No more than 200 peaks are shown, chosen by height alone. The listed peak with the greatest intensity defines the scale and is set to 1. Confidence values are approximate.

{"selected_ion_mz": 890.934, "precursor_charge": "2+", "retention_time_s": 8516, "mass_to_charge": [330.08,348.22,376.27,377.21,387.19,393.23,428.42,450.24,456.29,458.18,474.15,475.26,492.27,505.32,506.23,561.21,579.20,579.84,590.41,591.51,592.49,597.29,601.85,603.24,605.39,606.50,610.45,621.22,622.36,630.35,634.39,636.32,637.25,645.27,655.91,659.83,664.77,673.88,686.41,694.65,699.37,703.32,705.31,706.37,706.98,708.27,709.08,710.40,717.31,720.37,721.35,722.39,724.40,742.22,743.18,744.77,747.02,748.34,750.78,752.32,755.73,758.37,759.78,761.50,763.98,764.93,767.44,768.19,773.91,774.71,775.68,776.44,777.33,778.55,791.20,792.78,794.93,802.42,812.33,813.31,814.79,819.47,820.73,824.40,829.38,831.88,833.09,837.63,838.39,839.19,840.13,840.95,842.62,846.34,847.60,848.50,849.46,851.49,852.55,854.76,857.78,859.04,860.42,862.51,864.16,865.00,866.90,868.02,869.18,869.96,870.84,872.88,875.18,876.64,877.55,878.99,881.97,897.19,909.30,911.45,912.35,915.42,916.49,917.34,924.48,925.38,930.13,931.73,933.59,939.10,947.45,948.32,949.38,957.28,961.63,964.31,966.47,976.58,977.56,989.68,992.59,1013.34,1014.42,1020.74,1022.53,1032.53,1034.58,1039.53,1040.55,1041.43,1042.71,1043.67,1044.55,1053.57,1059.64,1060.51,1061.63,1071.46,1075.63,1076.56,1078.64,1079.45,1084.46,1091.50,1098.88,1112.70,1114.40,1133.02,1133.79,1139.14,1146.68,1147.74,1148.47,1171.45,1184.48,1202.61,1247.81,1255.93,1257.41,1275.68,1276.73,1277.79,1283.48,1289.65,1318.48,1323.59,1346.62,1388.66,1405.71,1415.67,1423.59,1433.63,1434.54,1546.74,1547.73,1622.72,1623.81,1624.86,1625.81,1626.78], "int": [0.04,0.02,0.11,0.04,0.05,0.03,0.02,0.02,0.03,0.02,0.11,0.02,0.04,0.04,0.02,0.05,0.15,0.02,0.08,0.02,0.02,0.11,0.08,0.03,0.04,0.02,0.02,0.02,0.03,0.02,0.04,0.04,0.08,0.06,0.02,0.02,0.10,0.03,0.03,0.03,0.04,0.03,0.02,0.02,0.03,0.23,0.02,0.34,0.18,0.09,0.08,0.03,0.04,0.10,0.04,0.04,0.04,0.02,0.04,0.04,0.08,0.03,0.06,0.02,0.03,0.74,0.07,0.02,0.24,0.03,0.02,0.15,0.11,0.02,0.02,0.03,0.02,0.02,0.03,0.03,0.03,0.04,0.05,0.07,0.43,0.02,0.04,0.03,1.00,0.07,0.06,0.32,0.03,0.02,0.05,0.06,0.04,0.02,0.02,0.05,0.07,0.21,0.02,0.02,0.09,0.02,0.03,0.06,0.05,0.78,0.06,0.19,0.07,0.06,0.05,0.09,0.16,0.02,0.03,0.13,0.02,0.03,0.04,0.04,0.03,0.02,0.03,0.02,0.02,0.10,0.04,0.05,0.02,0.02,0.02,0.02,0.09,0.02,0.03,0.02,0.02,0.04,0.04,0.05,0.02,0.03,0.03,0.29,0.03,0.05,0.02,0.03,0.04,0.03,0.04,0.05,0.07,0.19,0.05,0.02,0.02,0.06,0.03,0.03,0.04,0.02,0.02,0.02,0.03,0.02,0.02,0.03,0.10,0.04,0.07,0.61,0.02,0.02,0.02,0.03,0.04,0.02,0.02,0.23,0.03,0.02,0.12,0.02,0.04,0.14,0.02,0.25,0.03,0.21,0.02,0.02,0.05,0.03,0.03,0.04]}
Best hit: [TMT6plex]-YGFLGGSQYSGSLES (99%)
Mods: a TMT 6/10/11-plex tag on the N-terminus | Calculated mass: 1779.8518 Da | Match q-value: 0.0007 | Cleavage: one end was not made by the enzyme | Order not shown by the fragments: E14-S15
Explained peaks:
- b1, 393.23
- b2, 450.24
- y5-H2O, 474.15
- y5-H2O M+1, 475.26
- y5, 492.27
- y6-H2O, 561.21
- y6, 579.20
- b3, 597.29
- b4, 710.40
- y7, 742.22
- y7 M+1, 743.18
- b5, 767.44
- b6, 824.40
- prec-H2O++, 881.97
- b7, 911.45
- b7 M+1, 912.35
- y10, 1014.42
- b8, 1039.53
- b8 M+1, 1040.55
- y11, 1071.46
- b9, 1202.61
- b10, 1289.65
- b11, 1346.62
- y14, 1388.66
- b12-H2O, 1415.67
- b12, 1433.63
- b12 M+1, 1434.54
- b13, 1546.74
- b13 M+1, 1547.73

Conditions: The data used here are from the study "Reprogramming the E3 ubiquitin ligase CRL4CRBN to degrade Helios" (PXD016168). The biological source of the sample is Homo sapiens. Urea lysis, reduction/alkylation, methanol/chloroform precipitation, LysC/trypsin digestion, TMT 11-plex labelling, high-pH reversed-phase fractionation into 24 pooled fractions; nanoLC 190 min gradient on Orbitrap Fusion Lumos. Recorded for this sample: run type: fraction series; strain: Jurkat; material: cells; health: T-cell acute lymphoblastic leukemia cell line; time: 4 hours; tmt channels: vehicle (DMSO) x3, ALV1 1 µM, ALV2 1 µM; fraction: 5. Proteins were digested with trypsin. The measurements used Orbitrap Fusion Lumos as the mass spectrometer and CID for fragmentation. Fragment m/z values are accurate only to about 0.5.